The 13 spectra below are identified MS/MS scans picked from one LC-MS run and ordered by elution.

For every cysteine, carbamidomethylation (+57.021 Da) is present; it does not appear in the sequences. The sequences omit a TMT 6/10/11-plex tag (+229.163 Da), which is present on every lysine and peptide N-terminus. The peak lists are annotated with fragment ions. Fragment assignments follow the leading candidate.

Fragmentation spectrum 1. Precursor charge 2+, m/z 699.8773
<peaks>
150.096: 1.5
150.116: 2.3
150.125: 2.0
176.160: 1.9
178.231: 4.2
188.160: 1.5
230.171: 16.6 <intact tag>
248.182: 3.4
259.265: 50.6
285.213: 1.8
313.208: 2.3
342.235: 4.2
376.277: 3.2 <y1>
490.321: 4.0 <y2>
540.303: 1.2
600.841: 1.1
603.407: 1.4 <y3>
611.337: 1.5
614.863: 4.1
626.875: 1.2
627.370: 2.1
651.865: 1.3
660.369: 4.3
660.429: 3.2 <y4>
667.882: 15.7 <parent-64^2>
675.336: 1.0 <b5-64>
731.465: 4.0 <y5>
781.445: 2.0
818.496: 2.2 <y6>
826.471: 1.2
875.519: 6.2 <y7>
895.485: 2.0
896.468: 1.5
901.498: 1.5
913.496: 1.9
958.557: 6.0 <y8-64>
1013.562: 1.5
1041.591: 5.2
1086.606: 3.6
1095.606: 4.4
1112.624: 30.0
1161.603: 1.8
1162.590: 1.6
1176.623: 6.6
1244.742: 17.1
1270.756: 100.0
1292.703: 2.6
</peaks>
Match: M[+15.9949]M[+15.9949]GSAGLNK - strong
Explained intensity: 19%
Taxon: Bacillus subtilis

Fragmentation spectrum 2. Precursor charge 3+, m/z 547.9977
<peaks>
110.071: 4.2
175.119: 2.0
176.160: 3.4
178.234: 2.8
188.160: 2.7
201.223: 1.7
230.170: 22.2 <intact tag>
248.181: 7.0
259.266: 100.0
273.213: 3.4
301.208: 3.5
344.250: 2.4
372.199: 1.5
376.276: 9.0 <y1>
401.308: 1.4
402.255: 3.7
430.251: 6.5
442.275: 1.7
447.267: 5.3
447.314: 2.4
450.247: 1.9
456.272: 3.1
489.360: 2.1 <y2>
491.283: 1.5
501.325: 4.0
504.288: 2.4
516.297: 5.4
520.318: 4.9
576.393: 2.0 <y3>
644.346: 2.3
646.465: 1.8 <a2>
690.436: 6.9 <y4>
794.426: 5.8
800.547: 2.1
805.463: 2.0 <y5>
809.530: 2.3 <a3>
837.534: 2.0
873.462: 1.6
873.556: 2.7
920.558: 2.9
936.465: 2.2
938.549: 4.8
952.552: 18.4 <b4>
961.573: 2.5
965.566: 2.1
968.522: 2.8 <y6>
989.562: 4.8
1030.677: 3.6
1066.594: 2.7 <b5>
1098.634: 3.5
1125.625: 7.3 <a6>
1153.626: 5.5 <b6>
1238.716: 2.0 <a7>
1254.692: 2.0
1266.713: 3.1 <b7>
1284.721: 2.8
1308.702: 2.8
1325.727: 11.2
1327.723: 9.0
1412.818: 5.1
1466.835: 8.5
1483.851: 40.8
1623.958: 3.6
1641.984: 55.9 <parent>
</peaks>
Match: SKYDNSLK - strong
Explained intensity: 32%
Taxon: Bacillus subtilis

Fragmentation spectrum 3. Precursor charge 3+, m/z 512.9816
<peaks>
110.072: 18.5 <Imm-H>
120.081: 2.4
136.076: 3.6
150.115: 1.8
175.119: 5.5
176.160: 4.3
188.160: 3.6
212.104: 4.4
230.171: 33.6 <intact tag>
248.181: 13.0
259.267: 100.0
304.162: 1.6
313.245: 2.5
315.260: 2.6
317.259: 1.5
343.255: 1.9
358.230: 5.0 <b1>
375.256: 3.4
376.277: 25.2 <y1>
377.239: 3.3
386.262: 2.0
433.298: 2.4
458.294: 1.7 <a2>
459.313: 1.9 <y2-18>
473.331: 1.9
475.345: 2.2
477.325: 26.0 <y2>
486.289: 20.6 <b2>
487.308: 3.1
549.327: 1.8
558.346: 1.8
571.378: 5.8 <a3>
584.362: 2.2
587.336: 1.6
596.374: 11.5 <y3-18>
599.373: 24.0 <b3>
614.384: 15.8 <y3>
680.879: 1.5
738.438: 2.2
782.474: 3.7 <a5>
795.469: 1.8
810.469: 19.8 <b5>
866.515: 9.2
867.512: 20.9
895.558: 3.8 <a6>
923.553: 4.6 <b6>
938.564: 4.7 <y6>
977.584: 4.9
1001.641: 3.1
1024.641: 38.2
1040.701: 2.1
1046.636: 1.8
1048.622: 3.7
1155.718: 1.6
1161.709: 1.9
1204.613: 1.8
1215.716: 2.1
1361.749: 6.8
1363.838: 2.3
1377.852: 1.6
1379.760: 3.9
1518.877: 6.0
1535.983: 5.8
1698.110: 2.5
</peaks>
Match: QQLPNIHTK - very strong
Explained intensity: 43%
Taxon: Bacillus subtilis

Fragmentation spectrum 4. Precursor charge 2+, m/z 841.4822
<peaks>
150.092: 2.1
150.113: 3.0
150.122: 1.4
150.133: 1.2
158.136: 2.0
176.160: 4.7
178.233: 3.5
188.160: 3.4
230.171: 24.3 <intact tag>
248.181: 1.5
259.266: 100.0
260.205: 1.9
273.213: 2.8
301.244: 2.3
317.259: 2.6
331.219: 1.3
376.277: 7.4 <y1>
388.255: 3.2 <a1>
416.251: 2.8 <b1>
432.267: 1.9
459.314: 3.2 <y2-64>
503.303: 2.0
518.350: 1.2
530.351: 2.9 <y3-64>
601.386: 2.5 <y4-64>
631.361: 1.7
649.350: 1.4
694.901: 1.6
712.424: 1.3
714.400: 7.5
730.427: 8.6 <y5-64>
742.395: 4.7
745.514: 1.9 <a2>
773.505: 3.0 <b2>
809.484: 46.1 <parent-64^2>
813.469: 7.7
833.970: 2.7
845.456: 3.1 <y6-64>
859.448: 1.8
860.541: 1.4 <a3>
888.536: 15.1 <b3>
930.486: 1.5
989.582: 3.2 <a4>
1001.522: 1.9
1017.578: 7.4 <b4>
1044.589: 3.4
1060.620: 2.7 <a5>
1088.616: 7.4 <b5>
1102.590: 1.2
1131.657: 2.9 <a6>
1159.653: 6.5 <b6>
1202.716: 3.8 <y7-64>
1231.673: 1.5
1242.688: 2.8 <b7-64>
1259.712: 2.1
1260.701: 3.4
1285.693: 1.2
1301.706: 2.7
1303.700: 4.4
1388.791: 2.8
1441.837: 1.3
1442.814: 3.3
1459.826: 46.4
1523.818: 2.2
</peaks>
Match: WKDEAAM[+15.9949]K - strong
Explained intensity: 39%
Taxon: Bacillus subtilis

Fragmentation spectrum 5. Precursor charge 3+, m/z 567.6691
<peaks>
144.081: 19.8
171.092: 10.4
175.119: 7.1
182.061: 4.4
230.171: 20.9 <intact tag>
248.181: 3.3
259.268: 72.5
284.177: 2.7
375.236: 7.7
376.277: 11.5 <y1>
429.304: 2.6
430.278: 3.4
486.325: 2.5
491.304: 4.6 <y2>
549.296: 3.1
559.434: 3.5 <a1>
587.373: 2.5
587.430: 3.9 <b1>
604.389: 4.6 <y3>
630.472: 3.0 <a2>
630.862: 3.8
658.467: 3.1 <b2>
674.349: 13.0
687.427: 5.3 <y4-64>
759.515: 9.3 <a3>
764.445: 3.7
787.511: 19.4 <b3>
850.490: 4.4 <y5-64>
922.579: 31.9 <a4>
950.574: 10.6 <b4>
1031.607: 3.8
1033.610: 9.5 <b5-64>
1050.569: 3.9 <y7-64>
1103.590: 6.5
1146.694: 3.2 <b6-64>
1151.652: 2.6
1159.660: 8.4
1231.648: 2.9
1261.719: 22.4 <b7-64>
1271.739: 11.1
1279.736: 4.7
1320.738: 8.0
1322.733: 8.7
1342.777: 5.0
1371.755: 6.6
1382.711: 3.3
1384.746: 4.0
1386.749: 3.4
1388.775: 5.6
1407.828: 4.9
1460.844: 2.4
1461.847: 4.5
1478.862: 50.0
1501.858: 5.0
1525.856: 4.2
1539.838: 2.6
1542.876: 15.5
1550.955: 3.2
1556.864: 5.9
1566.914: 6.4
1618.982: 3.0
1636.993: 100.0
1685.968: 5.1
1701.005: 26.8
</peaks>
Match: KAEYM[+15.9949]LDK - strong
Explained intensity: 26%

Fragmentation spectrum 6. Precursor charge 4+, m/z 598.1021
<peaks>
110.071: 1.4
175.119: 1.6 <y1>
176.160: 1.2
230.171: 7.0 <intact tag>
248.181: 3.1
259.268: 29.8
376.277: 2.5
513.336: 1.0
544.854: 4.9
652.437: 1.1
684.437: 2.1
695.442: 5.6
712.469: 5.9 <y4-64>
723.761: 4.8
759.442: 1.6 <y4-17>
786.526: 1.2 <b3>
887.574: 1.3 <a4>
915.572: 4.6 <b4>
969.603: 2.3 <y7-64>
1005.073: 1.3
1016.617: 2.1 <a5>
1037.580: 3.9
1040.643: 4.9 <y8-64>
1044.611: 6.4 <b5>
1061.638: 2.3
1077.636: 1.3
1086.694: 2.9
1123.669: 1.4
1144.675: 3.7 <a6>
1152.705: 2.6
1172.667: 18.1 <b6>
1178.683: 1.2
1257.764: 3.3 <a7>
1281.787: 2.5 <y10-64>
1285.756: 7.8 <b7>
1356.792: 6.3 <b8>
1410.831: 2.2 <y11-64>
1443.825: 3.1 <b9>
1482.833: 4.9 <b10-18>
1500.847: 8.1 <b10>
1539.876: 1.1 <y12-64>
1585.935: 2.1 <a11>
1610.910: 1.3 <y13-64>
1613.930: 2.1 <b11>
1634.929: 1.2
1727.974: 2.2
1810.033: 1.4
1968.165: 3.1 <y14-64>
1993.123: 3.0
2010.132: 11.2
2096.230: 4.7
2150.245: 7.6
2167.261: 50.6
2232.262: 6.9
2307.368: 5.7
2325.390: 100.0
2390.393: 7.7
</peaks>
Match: QKAEEQIASGIPM[+15.9949]KR - very strong
Explained intensity: 28%
Taxon: Bacillus subtilis

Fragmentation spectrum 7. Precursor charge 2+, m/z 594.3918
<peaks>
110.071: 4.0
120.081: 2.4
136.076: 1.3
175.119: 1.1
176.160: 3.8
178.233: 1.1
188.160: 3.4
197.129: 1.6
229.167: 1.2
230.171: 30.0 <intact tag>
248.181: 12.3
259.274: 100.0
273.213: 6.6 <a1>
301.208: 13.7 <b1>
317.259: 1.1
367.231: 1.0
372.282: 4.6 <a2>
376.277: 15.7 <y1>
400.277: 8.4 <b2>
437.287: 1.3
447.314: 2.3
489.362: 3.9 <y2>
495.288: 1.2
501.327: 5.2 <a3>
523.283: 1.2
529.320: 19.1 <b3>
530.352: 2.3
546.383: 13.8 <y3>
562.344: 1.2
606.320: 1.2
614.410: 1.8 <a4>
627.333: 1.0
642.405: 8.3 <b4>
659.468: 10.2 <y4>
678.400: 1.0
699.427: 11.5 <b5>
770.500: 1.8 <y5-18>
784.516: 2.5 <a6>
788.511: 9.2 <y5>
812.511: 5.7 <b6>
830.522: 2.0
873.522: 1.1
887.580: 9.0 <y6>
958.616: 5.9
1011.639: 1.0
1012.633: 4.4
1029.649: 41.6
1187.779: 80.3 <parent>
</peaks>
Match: AVELGLK - very strong
Explained intensity: 56%
Taxon: Bacillus subtilis

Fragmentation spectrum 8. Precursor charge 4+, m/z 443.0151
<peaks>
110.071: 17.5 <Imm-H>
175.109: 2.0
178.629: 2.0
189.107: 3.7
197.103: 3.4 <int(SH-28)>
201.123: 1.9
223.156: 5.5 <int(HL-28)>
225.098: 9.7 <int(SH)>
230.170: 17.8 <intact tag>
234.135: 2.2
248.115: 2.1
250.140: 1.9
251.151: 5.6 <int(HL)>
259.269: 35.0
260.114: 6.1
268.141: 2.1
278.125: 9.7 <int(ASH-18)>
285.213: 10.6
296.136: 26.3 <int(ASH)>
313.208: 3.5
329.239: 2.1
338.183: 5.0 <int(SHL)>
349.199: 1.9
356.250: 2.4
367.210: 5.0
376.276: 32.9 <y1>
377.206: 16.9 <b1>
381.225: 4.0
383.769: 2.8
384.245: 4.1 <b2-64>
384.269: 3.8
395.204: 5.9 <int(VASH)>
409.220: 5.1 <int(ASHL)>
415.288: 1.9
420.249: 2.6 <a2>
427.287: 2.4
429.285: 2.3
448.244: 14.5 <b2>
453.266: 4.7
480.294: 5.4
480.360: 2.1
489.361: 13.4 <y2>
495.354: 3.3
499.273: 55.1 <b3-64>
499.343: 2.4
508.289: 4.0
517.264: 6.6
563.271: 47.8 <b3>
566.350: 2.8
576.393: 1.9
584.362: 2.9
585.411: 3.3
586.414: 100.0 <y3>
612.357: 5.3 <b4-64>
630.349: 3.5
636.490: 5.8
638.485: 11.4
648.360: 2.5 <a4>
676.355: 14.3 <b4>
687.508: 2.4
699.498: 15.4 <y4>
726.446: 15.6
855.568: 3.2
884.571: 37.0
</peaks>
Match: M[+15.9949]ADIVASHLPLK - very strong
Explained intensity: 66%
Taxon: Bacillus subtilis

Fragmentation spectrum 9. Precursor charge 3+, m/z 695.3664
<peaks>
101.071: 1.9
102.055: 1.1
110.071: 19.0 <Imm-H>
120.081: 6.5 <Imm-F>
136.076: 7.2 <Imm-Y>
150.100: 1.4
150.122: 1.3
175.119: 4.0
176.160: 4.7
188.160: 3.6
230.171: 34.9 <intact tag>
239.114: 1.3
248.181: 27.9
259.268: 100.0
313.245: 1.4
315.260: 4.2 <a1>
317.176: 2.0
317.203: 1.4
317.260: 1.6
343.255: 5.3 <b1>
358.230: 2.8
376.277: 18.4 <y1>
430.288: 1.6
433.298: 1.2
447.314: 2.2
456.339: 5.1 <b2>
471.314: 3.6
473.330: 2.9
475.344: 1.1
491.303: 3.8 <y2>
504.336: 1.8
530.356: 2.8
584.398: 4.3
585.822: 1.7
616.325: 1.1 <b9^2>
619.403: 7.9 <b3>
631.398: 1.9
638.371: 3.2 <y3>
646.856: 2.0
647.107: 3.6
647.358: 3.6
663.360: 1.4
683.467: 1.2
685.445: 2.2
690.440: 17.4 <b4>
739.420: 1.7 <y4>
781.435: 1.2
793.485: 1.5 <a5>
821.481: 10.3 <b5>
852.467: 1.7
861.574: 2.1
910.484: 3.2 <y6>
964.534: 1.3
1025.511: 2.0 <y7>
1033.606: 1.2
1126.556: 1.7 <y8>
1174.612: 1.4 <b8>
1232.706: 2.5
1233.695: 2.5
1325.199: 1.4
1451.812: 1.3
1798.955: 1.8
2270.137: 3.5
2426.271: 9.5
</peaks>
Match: ILYAMHTDGNTFDK - very strong
Explained intensity: 41%
Taxon: Bacillus subtilis

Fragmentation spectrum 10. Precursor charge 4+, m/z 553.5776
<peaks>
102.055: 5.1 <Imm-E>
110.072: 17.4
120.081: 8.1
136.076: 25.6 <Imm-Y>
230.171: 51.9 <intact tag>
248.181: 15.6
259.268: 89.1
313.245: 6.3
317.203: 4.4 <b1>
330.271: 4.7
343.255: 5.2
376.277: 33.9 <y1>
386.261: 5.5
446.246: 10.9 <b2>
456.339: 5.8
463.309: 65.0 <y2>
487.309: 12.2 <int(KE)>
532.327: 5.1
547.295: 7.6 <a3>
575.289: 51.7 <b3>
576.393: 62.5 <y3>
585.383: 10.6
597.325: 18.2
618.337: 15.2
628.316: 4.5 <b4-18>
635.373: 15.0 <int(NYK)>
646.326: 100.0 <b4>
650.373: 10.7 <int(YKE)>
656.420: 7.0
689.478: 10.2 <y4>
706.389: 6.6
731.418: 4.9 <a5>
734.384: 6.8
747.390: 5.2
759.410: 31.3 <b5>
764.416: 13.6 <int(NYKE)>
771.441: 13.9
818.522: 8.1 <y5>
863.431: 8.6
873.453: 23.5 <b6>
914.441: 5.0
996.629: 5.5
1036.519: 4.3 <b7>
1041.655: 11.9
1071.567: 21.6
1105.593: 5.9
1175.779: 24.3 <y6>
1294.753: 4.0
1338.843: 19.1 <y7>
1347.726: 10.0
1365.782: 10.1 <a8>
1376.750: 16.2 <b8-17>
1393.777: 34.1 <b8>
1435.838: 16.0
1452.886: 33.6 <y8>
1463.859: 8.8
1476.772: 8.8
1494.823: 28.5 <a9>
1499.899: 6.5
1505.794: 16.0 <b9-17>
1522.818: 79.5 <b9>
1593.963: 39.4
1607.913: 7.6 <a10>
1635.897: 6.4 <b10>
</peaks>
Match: SEEALNYKEILSK - very strong
Explained intensity: 68%
Taxon: Bacillus subtilis

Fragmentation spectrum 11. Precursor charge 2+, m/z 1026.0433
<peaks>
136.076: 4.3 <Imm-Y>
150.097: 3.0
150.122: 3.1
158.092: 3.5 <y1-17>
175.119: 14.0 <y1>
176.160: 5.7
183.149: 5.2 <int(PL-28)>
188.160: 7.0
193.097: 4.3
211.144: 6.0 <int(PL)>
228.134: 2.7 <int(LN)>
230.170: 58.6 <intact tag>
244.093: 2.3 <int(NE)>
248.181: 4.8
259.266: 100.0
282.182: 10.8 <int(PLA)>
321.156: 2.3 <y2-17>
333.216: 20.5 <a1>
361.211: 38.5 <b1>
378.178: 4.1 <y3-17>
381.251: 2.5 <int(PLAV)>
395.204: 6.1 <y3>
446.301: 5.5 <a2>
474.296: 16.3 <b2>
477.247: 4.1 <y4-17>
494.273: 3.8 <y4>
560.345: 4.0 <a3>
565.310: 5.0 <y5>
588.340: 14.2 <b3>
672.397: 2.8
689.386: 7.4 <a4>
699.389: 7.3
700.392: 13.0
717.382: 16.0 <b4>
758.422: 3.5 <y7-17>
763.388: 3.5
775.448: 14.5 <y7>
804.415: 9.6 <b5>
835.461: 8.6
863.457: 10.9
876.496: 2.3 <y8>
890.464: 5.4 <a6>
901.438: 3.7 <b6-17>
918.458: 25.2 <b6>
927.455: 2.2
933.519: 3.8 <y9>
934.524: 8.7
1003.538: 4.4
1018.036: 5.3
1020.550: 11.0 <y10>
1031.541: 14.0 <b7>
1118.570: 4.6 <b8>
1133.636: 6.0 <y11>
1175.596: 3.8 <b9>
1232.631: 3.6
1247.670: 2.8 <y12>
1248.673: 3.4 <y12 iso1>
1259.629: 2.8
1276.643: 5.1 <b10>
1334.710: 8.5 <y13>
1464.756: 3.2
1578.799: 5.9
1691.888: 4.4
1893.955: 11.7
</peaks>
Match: MLNESNISGTPLAVGYR - very strong
Explained intensity: 63%
Taxon: Bacillus subtilis

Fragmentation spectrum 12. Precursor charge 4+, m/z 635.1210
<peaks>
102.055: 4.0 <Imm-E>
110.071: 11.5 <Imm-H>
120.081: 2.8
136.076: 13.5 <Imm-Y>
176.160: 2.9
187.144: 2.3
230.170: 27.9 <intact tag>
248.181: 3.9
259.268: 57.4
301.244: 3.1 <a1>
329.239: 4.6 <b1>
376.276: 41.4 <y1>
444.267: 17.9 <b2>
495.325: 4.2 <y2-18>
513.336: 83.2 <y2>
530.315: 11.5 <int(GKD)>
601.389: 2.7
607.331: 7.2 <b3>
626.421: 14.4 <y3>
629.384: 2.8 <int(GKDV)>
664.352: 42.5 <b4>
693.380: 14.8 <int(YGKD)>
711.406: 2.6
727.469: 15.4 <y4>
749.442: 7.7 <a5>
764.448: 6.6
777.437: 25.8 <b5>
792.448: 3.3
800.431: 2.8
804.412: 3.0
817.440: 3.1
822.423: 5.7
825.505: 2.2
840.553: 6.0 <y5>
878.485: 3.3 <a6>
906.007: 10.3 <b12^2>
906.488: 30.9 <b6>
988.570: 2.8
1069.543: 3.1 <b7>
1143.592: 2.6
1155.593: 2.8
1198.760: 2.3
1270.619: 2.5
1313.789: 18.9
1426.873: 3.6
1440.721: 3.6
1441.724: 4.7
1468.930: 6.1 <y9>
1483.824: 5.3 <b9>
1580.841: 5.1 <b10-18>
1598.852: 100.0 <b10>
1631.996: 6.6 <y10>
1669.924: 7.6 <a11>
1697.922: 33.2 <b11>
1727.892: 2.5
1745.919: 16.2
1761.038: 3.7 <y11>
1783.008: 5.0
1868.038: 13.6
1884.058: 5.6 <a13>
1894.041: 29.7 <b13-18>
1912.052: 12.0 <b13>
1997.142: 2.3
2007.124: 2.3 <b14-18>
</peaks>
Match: VDYGLEYGKDVLTIHK - very strong
Explained intensity: 77%
Taxon: Bacillus subtilis

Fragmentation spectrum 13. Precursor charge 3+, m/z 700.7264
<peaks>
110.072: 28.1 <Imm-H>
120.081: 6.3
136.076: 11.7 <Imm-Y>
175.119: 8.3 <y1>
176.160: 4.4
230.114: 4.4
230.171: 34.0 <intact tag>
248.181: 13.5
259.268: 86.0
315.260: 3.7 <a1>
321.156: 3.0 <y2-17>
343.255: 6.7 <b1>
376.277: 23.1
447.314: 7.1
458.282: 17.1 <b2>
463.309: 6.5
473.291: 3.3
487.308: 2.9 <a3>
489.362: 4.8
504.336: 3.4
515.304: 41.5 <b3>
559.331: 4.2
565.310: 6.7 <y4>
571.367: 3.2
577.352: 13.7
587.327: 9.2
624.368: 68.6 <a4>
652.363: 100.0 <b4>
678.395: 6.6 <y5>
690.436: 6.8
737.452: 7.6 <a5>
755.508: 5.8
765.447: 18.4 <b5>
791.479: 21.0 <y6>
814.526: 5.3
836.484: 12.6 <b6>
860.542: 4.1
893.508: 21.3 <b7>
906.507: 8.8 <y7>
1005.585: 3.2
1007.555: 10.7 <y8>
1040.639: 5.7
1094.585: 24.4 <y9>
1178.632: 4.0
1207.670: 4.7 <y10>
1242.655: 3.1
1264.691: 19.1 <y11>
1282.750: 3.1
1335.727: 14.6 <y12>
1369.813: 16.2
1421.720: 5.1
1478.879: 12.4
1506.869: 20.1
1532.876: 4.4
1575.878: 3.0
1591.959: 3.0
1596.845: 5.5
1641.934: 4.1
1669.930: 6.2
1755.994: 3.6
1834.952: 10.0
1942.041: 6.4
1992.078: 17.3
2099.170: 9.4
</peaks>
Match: IDGHLAGLSTDLINIYR - very strong
Explained intensity: 58%
Taxon: Bacillus subtilis

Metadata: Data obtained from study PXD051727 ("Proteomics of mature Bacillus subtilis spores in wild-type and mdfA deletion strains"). The sample was sourced from Bacillus subtilis PY79. Sample conditions: strain: PY79; material: mature spores; extract: high pH reversed-phase peptide fraction; fraction: 5. Enzyme: trypsin. Instrument = Orbitrap Fusion.